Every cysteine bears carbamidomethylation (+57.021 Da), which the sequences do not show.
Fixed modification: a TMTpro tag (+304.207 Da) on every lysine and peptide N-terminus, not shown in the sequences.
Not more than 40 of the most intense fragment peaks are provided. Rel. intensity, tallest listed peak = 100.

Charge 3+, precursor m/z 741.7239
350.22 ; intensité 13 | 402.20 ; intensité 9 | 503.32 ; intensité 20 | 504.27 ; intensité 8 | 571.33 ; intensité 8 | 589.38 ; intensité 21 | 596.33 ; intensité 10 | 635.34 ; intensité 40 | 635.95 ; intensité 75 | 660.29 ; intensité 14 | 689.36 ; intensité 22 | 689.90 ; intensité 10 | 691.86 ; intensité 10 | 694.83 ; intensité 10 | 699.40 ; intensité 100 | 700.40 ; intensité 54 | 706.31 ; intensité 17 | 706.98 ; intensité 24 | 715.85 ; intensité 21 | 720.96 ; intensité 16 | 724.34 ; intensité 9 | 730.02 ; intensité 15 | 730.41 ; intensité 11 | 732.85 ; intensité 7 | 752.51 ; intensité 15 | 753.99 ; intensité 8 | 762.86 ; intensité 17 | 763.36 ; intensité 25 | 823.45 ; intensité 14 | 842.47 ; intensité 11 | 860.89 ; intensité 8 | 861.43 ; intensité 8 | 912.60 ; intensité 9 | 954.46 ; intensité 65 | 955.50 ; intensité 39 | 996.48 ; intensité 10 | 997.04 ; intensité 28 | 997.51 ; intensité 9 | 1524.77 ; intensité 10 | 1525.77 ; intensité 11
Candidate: GVQYDSPTSDGLPVTGIGR
How sure: probable
Next best: none found
Molecular formula: C90[13C]7H156N24[15N]2O33; Calculated mass: 2222.1504 Da; Precursor error: -0.2 ppm; Matched intensity: 58%; Bond coverage: 8 of 18; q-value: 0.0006; Source protein: Neutral metalloproteinase (KY5_5586c, A0A291QGJ2)
Fragment assignments:
mz,ion
402.20,y4
503.32,y5
699.40,y7
350.22,y7^2
635.34,y13^2
589.38,b3
752.51,b4
954.46,b6
706.31,b11^2
1524.77,b12
763.36,b12^2
861.43,b14^2
996.48,b17^2
571.33,b3-18
753.99,b12-18^2
504.27,y5 M+1
700.40,y7 M+1
955.50,b6 M+1
1525.77,b12 M+1

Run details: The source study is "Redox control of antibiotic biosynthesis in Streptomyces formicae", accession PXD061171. Material from Streptomyces formicae was analysed. The sample: material: whole-cell biomass; medium: SFM agar; time: 5 days growth. Protease: trypsin. Measured on Orbitrap Eclipse (CID). The fragment scans are low resolution (about ±0.5 m/z).